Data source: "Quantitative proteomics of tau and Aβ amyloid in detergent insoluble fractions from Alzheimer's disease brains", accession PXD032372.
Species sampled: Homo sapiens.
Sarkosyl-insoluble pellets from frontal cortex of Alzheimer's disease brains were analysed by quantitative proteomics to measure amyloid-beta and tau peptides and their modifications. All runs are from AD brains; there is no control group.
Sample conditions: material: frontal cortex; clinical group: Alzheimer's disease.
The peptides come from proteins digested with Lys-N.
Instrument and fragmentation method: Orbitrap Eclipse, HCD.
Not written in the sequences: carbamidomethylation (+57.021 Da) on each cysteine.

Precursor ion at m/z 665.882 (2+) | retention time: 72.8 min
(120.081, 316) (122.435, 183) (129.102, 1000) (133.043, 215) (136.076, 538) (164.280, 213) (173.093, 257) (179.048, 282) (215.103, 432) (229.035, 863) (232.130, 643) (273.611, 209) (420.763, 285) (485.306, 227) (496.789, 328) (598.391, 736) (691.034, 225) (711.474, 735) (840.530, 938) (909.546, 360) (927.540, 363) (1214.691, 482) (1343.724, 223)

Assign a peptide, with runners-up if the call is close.
1) KLTAALLESTANV (prob. 99%)

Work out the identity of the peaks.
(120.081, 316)[?] (122.435, 183)[?] (129.102, 1000)[?] (133.043, 215)[?] (136.076, 538)[?] (164.280, 213)[?] (173.093, 257)[TA internal] (179.048, 282)[?] (215.103, 432)[y2-NH3+] (229.035, 863)[?] (232.130, 643)[y2+] (273.611, 209)[?] (420.763, 285)[b8++] (485.306, 227)[b5+] (496.789, 328)[?] (598.391, 736)[b6+] (691.034, 225)[?] (711.474, 735)[b7+] (840.530, 938)[b8+] (909.546, 360)[b9-H2O+] (927.540, 363)[b9+] (1214.691, 482)[?] (1343.724, 223)[?]

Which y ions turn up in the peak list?
y2.

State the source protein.
Homer protein homolog 1 (HOMER1, Q86YM7), residues 196 to 208.